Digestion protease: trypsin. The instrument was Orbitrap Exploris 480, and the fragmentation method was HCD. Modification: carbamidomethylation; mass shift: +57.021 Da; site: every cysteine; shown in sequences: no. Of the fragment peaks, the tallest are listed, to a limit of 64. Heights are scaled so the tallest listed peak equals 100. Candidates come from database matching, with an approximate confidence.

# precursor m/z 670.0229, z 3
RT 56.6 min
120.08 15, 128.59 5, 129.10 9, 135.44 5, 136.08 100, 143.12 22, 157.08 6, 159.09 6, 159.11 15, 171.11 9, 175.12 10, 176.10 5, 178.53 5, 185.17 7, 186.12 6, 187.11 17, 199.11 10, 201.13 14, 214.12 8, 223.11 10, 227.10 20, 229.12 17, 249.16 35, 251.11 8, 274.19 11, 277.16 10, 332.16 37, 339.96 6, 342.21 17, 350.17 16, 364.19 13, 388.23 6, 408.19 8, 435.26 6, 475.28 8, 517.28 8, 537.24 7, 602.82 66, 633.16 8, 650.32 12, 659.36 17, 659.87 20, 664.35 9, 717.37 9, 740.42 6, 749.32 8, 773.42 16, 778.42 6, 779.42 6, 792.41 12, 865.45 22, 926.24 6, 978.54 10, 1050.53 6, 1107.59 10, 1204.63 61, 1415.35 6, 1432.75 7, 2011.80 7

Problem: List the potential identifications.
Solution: VSYIIDLPEISKLECTK
Est. probability: 90%

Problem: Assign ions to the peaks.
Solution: y1-H2O+ (129.10), Y immonium (136.08), a2+ (159.11), b2+ (187.11), int(PE-CO) (199.11), int(IS) (201.13), int(SY-CO) (223.11), int(PE) (227.10), int(ID) (229.12), int(YI-CO) (249.16), int(SY) (251.11), int(YI) (277.16), b3-H2O+ (332.16), int(IID) (342.21), b3+ (350.17), int(SYI) (364.19), y3+ (408.19), y4+ (537.24), y10++ (602.82), y5+ (650.32), y11++ (659.36), y11++ isotope (659.87), p-NH3+++ (664.35), y13++ (773.42), y6+ (778.42), y7+ (865.45), y8+ (978.54), y9+ (1107.59), y10+ (1204.63), y12+ (1432.75)